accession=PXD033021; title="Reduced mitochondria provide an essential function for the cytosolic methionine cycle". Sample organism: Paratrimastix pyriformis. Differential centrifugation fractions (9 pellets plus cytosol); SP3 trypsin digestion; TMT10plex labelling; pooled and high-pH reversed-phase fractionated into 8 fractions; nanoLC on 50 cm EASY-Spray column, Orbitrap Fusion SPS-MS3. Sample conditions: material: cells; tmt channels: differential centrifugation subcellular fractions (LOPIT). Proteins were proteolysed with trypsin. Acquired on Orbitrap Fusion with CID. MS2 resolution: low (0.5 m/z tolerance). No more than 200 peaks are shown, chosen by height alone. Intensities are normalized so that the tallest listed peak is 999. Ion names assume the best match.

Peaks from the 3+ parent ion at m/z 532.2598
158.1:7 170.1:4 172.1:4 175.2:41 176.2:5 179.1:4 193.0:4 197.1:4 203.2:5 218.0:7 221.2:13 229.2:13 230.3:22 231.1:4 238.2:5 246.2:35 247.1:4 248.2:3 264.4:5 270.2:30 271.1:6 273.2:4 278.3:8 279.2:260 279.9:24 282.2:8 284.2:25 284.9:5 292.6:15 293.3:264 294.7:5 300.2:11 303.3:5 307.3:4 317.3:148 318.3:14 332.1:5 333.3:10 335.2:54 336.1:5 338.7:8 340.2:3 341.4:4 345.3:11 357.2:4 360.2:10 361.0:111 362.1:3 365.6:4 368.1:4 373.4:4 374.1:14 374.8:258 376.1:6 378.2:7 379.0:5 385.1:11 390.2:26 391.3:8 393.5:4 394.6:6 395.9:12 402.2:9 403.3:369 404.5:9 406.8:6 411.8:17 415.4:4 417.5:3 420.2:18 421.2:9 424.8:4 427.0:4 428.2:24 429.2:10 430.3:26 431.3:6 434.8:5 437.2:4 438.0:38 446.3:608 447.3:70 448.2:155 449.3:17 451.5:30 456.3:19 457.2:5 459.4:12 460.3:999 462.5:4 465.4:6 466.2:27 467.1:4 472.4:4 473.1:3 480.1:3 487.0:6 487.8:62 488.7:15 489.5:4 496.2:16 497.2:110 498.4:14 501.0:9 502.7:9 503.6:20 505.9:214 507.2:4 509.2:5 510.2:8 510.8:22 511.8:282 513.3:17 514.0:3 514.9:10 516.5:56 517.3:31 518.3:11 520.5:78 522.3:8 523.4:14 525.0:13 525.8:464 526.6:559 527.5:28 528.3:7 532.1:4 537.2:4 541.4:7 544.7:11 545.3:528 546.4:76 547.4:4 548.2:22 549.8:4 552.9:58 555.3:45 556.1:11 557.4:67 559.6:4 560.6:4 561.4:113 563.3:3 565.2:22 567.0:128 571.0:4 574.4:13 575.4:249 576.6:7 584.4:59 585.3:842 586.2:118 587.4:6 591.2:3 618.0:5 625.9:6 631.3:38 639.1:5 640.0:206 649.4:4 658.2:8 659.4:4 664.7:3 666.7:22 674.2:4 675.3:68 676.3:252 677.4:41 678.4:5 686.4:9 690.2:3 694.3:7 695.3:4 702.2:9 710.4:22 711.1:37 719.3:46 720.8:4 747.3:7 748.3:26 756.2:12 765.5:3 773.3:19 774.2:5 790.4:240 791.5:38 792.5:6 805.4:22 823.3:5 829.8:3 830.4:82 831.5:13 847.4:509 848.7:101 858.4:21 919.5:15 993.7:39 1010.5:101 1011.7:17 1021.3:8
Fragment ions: y1 175.2, y2 246.2, y3 317.3, y4 446.3, y5 545.3, y6 676.3, y7 790.4, y8 847.4, y9 1010.5, y9^2+ 505.9, b2 448.2, b3 585.3, b3^2+ 293.3, b4 748.3, b4^2+ 374.8, b5 805.4, b5^2+ 403.3, b6^2+ 460.3, b7^2+ 525.8, b8^2+ 575.4, b9^2+ 640.0, b10^2+ 675.3, y4-H2O 428.2, b2-H2O 430.3, a3 557.4, y9-NH3^2+ or y9-H2O^2+ 497.2, parent-H2O^3+ 526.6, b2-H2O isotope 431.3, y4 isotope 447.3, b2 isotope 449.3, y5 isotope 546.4, b3 isotope 586.2, y6 isotope 677.4, y7 isotope 791.5, y9 isotope 1011.7
Matches:
- (tmt)-MSHYGNMVEAAR - 0.99
PTMs: a TMT 6/10/11-plex tag on the N-terminus
Theoretical neutral mass: 1593.7595 Da
Explained intensity: 72%
Bonds covered: 10 of 11
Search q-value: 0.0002
Precursor neutral mass: 1593.758 Da
Residues whose order the peaks leave open: M1-S2